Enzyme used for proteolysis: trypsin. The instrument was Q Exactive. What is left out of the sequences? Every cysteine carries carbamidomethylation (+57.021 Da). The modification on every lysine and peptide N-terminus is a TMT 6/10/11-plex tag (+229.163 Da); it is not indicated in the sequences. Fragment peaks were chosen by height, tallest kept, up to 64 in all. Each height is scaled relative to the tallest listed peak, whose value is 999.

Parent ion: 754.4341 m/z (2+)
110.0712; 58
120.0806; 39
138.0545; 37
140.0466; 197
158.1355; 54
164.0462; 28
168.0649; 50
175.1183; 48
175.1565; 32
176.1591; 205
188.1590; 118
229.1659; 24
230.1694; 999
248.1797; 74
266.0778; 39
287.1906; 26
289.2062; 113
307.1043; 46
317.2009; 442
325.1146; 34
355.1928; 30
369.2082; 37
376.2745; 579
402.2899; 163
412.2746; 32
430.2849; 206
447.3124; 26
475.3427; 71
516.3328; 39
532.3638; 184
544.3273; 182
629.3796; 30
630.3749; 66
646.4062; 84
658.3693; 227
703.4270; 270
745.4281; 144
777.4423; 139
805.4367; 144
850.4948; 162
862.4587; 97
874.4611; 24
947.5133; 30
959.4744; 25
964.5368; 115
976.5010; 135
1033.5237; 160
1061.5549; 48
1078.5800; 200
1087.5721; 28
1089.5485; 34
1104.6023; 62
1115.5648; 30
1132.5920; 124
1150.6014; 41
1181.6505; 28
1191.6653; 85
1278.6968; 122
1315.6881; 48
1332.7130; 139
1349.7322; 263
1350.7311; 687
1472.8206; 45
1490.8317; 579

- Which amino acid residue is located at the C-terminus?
  That is lysine (K).

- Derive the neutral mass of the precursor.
  Subtract 1.00728 from the m/z and multiply the result by 2: 1506.854 Da.

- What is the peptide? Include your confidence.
  SINNFGNGVK [very strong, 99%]

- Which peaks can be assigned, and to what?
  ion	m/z
immonium F	120.08
cleaved tag	230.17
a1+	289.21
b1+	317.20
y1+	376.27
a2+	402.29
b2-H2O+	412.27
b2+	430.28
y2+	475.34
a3+	516.33
y3+	532.36
b3+	544.33
y4-NH3+	629.38
a4+	630.37
y4+	646.41
b4+	658.37
y5+	703.43
parent-H2O++	745.43
a5+	777.44
b5+	805.44
y6+	850.49
b6+	862.46
y7-NH3+	947.51
b7-NH3+	959.47
y7+	964.54
b7+	976.50
b8+	1033.52
y8-NH3+	1061.55
y8+	1078.58
a9+	1104.60
b9-NH3+	1115.56
b9+	1132.59
y9+	1191.67

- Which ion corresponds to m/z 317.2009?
  The peak at m/z 317.2009 is the ion b1+, which here means the first residue (S), charge 1+.